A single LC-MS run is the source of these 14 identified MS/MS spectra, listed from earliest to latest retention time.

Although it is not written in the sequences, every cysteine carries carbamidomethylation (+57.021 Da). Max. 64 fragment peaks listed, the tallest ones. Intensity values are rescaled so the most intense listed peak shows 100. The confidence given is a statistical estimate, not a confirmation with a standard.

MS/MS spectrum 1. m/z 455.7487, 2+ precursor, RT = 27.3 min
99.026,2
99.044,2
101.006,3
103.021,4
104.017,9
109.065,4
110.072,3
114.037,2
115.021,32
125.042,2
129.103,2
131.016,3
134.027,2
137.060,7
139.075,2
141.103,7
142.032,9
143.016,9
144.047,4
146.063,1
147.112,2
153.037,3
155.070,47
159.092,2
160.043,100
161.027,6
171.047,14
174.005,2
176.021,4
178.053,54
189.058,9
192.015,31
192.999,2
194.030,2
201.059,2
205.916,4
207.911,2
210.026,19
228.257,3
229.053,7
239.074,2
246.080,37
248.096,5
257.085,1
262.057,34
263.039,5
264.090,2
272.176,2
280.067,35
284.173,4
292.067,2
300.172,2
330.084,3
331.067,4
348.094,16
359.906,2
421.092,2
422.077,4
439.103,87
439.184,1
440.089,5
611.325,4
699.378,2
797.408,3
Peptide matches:
- LWNNVHK | 90%
Mass error: +0.8 ppm
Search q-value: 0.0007
What each peak is: 284.17 y2 | 611.33 y5 | 110.07 imm. H | 797.41 y6 | 272.18 a2 | 159.09 imm. W | 147.11 y1 | 129.10 y1-18 | 300.17 b2

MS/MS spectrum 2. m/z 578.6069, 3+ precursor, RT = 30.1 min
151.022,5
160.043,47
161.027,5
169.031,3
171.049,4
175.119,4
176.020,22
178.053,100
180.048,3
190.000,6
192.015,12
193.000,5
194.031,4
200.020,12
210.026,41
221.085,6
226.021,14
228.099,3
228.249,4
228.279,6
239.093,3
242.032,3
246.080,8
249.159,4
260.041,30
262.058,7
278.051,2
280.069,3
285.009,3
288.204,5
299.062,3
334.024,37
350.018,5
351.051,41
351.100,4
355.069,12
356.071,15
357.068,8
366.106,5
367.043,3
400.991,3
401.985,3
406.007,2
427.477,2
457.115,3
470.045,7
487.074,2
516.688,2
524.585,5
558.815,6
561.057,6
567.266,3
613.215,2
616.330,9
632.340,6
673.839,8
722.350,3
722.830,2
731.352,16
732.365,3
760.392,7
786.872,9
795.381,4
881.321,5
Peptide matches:
- GSQDDDRTVQTNELR | 90%
Mass error: +0.7 ppm
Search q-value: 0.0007
What each peak is: 731.35 y12^2 | 616.33 y10^2 | 786.87 y13-17^2 | 673.84 y11^2 | 760.39 y6 | 632.34 y5 | 558.82 y9^2 | 288.20 y2 | 175.12 y1 | 795.38 y13^2 | 722.35 y12-18^2

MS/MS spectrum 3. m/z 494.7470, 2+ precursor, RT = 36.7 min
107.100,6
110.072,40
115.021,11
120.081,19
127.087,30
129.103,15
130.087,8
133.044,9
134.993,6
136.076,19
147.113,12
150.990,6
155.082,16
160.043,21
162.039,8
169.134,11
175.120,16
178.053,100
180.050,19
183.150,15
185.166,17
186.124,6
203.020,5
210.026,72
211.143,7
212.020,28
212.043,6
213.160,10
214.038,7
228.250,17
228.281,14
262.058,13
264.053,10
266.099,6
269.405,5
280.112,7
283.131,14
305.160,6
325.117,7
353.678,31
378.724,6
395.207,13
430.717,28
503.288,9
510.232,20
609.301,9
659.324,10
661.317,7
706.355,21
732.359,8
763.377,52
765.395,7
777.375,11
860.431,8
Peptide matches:
- GAPGPVDYGR | 99%
Mass error: +2.1 ppm
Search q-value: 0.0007
What each peak is: 763.38 y7 | 353.68 y6^2 | 430.72 y8^2 | 706.36 y6 | 510.23 y4 | 136.08 imm. Y | 175.12 y1 | 395.21 y3 | 609.30 y5 | 860.43 y8

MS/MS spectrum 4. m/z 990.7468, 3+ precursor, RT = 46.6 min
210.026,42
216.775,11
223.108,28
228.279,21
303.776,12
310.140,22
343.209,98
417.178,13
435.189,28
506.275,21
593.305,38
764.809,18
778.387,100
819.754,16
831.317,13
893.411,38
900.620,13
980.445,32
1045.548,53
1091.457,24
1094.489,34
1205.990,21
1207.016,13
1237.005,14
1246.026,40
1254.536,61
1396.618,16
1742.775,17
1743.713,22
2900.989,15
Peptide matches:
- [Gln->pyro-Glu]-QTSYPTEAETHGSSDTSNNSDGQSYPAR | 90%
Mass error: +0.1 ppm
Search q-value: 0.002
What each peak is: 778.39 y7 | 343.21 y3 | 1254.54 y24^2 | 1246.03 y24-17^2 | 893.41 y8 | 593.31 y5 | 1094.49 y10 | 980.45 y9 | 1091.46 b10 | 506.28 y4 | 1396.62 y13

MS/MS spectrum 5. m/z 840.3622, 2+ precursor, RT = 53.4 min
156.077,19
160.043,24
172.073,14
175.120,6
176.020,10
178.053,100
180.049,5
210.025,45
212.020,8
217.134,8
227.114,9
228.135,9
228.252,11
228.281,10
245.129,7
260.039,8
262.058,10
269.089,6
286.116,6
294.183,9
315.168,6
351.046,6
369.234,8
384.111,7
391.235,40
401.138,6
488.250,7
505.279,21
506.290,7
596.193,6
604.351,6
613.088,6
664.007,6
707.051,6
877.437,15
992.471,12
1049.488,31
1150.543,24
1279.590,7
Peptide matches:
- NGNDETGDGSEVNPFK | 99%
Mass error: +1.7 ppm
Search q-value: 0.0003
What each peak is: 391.24 y3 | 1049.49 y10 | 1150.54 y11 | 505.28 y4 | 877.44 y8 | 172.07 b2 | 992.47 y9 | 294.18 y2 | 488.25 y4-17 | 384.11 b4-17 | 1279.59 y12 | 269.09 b3-17 | 286.12 b3 | 401.14 b4 | 604.35 y5

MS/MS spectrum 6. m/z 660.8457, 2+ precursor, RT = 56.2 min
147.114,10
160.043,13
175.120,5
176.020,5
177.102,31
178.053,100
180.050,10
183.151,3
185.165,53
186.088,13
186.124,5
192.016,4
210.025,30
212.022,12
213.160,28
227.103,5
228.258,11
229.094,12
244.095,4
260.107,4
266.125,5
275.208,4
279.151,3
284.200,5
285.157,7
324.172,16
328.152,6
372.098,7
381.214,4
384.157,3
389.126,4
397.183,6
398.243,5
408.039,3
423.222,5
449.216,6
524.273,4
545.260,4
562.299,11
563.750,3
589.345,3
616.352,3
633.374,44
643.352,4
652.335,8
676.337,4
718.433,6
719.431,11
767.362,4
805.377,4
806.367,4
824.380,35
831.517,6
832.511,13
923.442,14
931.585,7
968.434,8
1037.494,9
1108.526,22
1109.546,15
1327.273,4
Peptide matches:
- LVANVGDQTFEK | 99%
Mass error: +3.6 ppm
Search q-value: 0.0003
What each peak is: 185.17 a2 | 824.38 y7 | 213.16 b2 | 1108.53 y10 | 923.44 y8 | 147.11 y1 | 1037.49 y9 | 652.34 y5 | 285.16 VAN internal | 423.22 y3 | 284.20 b3 | 398.24 b4 | 767.36 y6 | 806.37 y7-18 | 381.21 b4-17 | 524.27 y4

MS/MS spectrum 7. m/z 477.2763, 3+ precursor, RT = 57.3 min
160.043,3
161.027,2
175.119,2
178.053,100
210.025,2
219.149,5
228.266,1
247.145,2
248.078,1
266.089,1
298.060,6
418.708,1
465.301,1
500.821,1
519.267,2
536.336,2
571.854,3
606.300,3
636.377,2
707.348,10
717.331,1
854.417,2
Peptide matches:
- GTEAAATTAVLLRR | 90%
Mass error: +1.5 ppm
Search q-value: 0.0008
What each peak is: 571.85 y11^2 | 536.34 y10^2 | 636.38 y12^2 | 175.12 y1 | 500.82 y9^2 | 465.30 y8^2

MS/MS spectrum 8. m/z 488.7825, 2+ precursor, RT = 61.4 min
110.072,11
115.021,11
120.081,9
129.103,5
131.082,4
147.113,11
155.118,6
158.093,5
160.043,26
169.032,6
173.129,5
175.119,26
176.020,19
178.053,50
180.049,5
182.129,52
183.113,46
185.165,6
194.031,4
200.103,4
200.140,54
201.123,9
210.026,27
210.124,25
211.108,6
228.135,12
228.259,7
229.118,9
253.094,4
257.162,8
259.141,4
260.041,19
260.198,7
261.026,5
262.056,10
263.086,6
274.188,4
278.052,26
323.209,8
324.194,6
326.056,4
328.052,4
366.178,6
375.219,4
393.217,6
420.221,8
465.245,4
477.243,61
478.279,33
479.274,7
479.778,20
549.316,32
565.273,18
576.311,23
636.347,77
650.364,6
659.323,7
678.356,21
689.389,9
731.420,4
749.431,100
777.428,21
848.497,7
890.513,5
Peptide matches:
- QVLSAGFVR | 99%
Mass error: +0.3 ppm
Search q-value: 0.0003
What each peak is: 749.43 y7 | 636.35 y6 | 200.14 a2 | 183.11 LS-18 internal | 478.28 y4 | 549.32 y5 | 175.12 y1 | 210.12 b2-18 | 479.78 p-18^2 | 228.14 b2 | 201.12 LS internal | 120.08 imm. F | 257.16 y2-17 | 323.21 b3-18 | 848.50 y8 | 211.11 b2-17 | 324.19 b3-17 | 173.13 LS-28 internal | 158.09 y1-17 | 274.19 y2 | 375.22 y7^2 | 731.42 y7-18

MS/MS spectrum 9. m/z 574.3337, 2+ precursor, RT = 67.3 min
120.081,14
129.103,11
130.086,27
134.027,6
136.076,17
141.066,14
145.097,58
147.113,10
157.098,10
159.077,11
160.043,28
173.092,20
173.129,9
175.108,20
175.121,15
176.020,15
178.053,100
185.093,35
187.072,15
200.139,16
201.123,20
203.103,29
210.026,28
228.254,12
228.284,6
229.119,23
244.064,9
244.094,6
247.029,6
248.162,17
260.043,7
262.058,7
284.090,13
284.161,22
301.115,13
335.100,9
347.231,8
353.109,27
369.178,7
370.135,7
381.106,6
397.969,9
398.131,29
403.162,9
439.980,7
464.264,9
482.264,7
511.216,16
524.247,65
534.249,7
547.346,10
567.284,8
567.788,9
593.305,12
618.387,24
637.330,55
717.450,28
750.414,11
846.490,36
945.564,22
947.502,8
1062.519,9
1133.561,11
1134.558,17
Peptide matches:
- TTVEVASLVTK | 99%
Mass error: +2.8 ppm
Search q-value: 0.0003
What each peak is: 846.49 y8 | 185.09 b2-18 | 203.10 b2 | 717.45 y7 | 130.09 y1-17 | 618.39 y6 | 945.56 y9 | 284.16 b3-18 | 175.11 a2 | 248.16 y2 | 129.10 y1-18 | 547.35 y5 | 147.11 y1 | 347.23 y3

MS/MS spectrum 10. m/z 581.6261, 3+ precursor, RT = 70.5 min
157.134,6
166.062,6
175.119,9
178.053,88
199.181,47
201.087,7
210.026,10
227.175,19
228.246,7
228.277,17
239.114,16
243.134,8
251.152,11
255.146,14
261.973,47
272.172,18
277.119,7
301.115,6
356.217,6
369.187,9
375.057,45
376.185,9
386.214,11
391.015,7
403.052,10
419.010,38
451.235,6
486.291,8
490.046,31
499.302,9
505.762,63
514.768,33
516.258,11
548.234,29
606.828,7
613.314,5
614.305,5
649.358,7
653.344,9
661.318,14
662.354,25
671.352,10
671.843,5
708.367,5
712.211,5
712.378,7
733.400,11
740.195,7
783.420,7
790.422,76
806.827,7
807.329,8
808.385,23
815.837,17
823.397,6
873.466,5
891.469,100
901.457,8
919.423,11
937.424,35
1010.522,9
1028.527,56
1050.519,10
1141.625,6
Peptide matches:
- RPFDPVAHDLDASFR | 90%
Mass error: +1.6 ppm
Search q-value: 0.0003
What each peak is: 516.26 b4 | 175.12 y1 | 783.42 b7 | 712.38 b6 | 823.40 y7 | 613.31 b5 | 708.37 y6 | 614.31 y11^2

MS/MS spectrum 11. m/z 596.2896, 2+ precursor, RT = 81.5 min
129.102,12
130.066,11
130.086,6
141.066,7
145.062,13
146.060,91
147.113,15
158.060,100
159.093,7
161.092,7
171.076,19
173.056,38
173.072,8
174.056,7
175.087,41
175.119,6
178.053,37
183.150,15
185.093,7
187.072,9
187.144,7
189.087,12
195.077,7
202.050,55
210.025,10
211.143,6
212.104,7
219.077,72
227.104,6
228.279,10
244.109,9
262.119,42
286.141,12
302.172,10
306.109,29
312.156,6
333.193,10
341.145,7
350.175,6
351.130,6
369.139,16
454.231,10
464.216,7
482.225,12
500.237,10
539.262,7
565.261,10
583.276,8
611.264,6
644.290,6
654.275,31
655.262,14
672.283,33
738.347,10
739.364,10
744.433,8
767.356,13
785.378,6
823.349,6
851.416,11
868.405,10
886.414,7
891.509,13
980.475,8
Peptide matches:
- NPELFEEWK | 90%
Mass error: +3.2 ppm
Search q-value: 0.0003
What each peak is: 147.11 y1 | 482.23 y7-17^2 | 129.10 y1-18 | 333.19 y2 | 454.23 b4 | 738.35 y5 | 980.48 y7 | 341.15 b3 | 195.08 b2-17 | 539.26 y8^2 | 159.09 imm. W | 212.10 b2 | 130.09 y1-17

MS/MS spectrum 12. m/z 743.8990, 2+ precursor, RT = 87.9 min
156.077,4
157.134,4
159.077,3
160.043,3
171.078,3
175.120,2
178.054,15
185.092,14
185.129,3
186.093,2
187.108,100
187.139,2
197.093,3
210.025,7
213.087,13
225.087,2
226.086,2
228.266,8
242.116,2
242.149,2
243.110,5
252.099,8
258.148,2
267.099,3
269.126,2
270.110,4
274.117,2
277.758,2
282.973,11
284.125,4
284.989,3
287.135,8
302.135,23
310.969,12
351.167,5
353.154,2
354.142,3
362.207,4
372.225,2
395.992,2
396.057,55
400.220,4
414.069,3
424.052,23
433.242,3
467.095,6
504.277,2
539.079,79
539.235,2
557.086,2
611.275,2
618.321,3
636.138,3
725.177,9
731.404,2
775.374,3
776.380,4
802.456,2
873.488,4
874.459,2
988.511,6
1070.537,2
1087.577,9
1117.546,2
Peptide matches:
- SAAGIVDAALNAASQK | 90%
Mass error: +3.2 ppm
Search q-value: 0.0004
What each peak is: 1087.58 y11 | 287.14 b4 | 988.51 y10 | 873.49 y9 | 400.22 b5 | 362.21 y3 | 159.08 b2 | 433.24 y4 | 618.32 y6 | 269.13 b4-18 | 802.46 y8 | 504.28 y5 | 258.15 y2-17 | 1070.54 y11-17 | 372.23 a5 | 731.40 y7

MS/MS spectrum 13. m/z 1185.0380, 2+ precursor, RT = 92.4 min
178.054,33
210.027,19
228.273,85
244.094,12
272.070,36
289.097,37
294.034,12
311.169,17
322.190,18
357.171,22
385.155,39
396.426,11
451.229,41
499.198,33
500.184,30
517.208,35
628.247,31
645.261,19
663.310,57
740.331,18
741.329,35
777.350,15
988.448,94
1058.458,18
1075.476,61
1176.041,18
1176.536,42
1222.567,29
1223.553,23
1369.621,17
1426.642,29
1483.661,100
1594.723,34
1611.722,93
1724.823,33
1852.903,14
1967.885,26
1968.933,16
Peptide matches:
- QCIDQIQGGFFSPNNPDEFR | 99%
Mass error: +3.0 ppm
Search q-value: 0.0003
What each peak is: 1483.66 y13 | 988.45 y8 | 1611.72 y14 | 1075.48 y9 | 663.31 y5 | 1176.54 p-17^2 | 451.23 y3 | 385.16 b3-17 | 289.10 b2 | 272.07 b2-17 | 741.33 b6-17 | 517.21 b4 | 1724.82 y15 | 499.20 b4-18 | 628.25 b5-17 | 500.18 b4-17 | 1426.64 y12 | 1222.57 y10 | 1967.89 y17 | 645.26 b5 | 740.33 b6-18 | 1176.04 p-18^2 | 1058.46 y9-17 | 322.19 y2 | 1369.62 y11 | 777.35 y6 | 244.09 DQ internal

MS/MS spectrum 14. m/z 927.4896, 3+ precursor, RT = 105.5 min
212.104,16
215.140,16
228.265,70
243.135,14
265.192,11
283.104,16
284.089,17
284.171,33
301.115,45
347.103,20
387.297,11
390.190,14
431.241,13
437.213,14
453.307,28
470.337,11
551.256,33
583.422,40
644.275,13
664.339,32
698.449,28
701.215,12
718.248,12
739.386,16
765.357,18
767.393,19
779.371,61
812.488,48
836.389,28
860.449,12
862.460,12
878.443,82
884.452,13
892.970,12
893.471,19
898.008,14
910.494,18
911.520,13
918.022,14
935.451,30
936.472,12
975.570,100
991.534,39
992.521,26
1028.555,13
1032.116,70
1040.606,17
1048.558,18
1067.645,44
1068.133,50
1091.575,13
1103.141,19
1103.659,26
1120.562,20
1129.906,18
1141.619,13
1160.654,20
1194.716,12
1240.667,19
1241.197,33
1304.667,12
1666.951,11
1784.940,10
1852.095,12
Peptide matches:
- NGECDAAIVGGLNLVLRPATSLQFHK | 90%
Mass error: +1.1 ppm
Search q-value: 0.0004
What each peak is: 975.57 y18^2 | 1032.12 y19^2 | 301.12 b3 | 1067.65 y20^2 | 284.17 y2 | 347.10 GEC internal | 1160.65 y22^2 | 1103.14 y21^2 | 1240.67 y23^2 | 284.09 b3-17 | 283.10 b3-18 | 431.24 y3 | 1028.56 y9 | 701.22 b7-17 | 860.45 y7 | 718.25 b7

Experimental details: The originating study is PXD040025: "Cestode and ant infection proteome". organism=Temnothorax nylanderi. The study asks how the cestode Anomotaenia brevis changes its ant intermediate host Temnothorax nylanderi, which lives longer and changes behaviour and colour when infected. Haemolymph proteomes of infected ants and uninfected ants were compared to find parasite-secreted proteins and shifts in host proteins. Proteins were digested with trypsin. Acquisition: HCD on Q Exactive HF.